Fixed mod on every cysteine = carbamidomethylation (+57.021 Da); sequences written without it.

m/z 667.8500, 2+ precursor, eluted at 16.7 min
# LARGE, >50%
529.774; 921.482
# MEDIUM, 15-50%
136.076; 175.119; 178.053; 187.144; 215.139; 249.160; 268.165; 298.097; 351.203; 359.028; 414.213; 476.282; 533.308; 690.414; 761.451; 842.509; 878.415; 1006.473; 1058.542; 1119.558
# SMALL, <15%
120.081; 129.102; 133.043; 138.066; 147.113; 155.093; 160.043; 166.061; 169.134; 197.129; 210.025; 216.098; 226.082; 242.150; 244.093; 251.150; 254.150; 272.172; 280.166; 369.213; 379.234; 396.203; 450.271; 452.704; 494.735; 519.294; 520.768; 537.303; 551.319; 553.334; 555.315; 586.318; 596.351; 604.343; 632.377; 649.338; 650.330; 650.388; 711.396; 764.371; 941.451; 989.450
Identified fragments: y(1) 175.12 | y(4) 476.28 | y(6) 690.41 | y(7) 761.45 | y(8) 921.48 | y(9) 1058.54 | y(9)^2 529.77 | y(10)^2 586.32 | b(3) 414.21 | y(9)-H2O^2 520.77 | b(3)-H2O 396.20 | a(2) 249.16 | imm. C(cam) 133.04 | imm. Y 136.08
Candidate sequences: {"YLHCATITSLR": "almost certain"}
Backbone bonds with an ion: 7 of 10 | From protein: Cyclin-I2 (CCNI2, Q6ZMN8) | Location: 191-201 | Measured neutral mass: 1333.685 Da | Residues whose order the peaks leave open: T6-I7, T8-L10
Apparently also in the isolation window: TLIQNCGASTIR (2+), giving b(2) 215.14 | y(6) 604.34 | y(7) 764.37 | y(8) 878.42 | y(9) 1006.47 | y(10) 1119.56

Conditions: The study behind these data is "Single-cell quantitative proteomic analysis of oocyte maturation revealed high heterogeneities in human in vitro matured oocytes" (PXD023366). The origin of the sample is Homo sapiens. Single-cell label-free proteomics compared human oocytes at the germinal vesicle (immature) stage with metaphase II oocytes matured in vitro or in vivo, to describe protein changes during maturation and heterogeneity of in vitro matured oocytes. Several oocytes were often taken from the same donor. The protein sample was treated with trypsin for digestion. MS/MS on Q Exactive HF, fragmentation by HCD.